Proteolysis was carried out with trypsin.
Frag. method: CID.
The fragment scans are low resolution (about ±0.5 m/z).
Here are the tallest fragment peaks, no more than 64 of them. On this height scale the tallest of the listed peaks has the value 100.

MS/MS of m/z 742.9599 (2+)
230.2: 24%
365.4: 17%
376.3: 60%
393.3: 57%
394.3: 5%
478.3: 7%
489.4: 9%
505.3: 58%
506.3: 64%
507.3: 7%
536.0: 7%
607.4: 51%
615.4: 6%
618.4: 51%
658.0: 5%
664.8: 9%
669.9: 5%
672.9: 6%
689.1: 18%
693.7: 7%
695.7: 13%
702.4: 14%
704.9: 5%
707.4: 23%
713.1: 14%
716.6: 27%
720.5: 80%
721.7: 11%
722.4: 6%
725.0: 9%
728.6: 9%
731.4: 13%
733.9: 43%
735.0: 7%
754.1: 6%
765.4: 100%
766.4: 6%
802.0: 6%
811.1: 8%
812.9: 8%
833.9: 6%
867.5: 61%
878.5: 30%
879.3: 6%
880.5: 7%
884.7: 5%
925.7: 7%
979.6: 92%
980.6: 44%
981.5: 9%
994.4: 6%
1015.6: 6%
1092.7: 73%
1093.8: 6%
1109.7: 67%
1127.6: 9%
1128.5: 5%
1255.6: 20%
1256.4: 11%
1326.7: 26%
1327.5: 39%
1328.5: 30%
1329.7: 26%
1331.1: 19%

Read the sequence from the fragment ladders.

Neutral precursor mass: 1483.905 Da, from m/z 742.9599 at charge 2+.

The y series is read from the C-terminus and starts from water plus a proton (19.018):
y1 376.3: +357.3 = K(+229.16)
y2 505.3: +129.0 = E
y3 618.4: +113.1 = L/I
y4 765.4: +147.0 = F
y5 878.5: +113.1 = L/I
y6 979.6: +101.1 = T
y7 1092.7: +113.1 = L/I
End of the y ladder to MH+: 392.2 = Y with the terminal +229.16

b series, N-terminal end first, starting from the mass of a proton (1.007):
b1 393.3: +392.3 = Y with the terminal +229.16
b2 506.3: +113.0 = L/I
b3 607.4: +101.1 = T
b4 720.5: +113.1 = L/I
b5 867.5: +147.0 = F
b7 1109.7: +242.2 = a gap, perhaps E + L/I, or N + Q
The gap from the last b ion to the whole peptide (MH+, less water) is 357.2, which corresponds to K(+229.16)

Peptide matched to the spectrum: (+229.16)-YITLFIEK(+229.16), computed mass 1483.906 Da. The masses do not tell L from I, so that choice is not read from the ladders.

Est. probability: 99%
Peak assignments: 765.4 y4, 979.6 y6, 720.5 b4, 1092.7 y7, 1109.7 b7, 506.3 b2, 867.5 b5, 376.3 y1, 505.3 y2, 393.3 b1, 618.4 y3, 607.4 b3, 733.9 p-H2O^2+, 878.5 y5, 365.4 a1, 702.4 b4-H2O, 478.3 a2, 507.3 b2 isotope, 879.3 y5 isotope, 1093.8 y7 isotope, 766.4 y4 isotope, 394.3 b1 isotope